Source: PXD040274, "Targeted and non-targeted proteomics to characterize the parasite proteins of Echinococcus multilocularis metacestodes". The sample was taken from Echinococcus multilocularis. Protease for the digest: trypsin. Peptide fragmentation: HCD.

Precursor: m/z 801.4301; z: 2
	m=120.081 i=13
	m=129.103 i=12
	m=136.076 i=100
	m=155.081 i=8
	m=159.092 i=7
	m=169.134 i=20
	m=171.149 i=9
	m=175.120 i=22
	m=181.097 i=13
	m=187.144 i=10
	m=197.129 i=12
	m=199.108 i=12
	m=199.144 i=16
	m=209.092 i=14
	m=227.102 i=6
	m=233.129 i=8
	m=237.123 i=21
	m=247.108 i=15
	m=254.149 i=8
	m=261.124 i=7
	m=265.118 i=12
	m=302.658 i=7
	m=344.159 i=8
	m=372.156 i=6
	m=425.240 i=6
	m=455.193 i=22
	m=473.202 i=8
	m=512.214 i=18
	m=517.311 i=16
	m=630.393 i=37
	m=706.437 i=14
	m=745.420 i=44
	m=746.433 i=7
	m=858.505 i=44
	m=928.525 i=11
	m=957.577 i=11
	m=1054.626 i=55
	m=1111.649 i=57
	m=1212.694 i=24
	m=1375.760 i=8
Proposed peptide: EPYTGPVIDLSAALR [very high, 99%]
Formula: C72H116N18O23
Monoisotopic mass: 1600.8461 Da
Cleavages seen: 10 of 14
Protein's organism: Echinococcus multilocularis
Measured neutral mass: 1600.846 Da
Residues the ladder does not order: E1-P2, S11-L14
Ion assignments:
136.076: imm. Y
155.081: int. GP
169.134: int. PV-CO
175.120: y1+
197.129: int. PV
199.108: a2+
209.092: b2-H2O+
227.102: b2+
233.129: int. PY-CO
237.123: int. YT-CO
247.108: int. YT-H2O
254.149: int. GPV
261.124: int. PY
265.118: int. YT
372.156: b3-H2O+
425.240: int. PVID
473.202: b4-H2O+
517.311: y5+
630.393: y6+
745.420: y7+
858.505: y8+
957.577: y9+
1054.626: y10+
1111.649: y11+
1212.694: y12+
1375.760: y13+